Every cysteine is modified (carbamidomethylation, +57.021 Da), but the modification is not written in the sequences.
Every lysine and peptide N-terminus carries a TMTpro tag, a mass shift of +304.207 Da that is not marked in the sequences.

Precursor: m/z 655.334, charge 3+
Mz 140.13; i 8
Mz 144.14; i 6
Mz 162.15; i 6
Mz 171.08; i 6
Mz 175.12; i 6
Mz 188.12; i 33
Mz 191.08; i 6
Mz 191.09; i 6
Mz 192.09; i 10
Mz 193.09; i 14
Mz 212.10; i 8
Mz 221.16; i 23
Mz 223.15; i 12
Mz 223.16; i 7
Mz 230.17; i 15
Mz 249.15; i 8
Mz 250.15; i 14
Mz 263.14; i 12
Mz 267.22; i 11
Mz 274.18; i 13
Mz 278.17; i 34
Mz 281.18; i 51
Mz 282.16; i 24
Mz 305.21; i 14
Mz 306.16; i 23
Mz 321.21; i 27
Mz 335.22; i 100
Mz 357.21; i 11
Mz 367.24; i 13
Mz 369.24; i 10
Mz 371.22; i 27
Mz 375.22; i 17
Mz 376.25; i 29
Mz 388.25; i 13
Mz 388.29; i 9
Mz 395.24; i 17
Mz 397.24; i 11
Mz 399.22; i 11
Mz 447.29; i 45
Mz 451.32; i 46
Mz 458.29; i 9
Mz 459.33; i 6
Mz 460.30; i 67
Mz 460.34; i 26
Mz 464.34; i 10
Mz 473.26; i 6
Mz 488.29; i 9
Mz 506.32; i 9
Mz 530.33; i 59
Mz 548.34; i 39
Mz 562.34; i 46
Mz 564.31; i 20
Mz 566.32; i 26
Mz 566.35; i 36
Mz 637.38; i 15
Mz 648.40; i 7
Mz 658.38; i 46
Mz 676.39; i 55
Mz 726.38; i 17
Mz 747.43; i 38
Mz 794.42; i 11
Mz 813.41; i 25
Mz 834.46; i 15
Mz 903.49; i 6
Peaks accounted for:
  451.32 y1
  566.35 y2
  726.38 y3
  813.41 y4
  376.25 b1
  447.29 b2
  548.34 b3
  676.39 b4
  747.43 b5
  834.46 b6
  530.33 b3-H2O
  658.38 b4-H2O
  903.49 b7-H2O
  648.40 a4
  305.21 tag ion
Candidates: {"AATQASSTESCDK": 0.99}
Molecular formula: C67[13C]14H136N18[15N]4O31S | Explained intensity: 35% | Backbone bonds with an ion: 10 of 12 | Source protein: Lamina-associated polypeptide 2, isoforms alpha/zeta (Tmpo, Q61033) | Residues: 550-562 | Neutral mass: 1962.980 Da | Residues whose order the peaks leave open: S7-E9

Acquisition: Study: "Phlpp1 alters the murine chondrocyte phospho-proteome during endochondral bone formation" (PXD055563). Material from Mus musculus was analysed. Experimental condition: material: chondrocytes; extract: total protein (unenriched); fraction: 08. Proteins were subjected to digestion with trypsin. Data acquired on Orbitrap Fusion Lumos.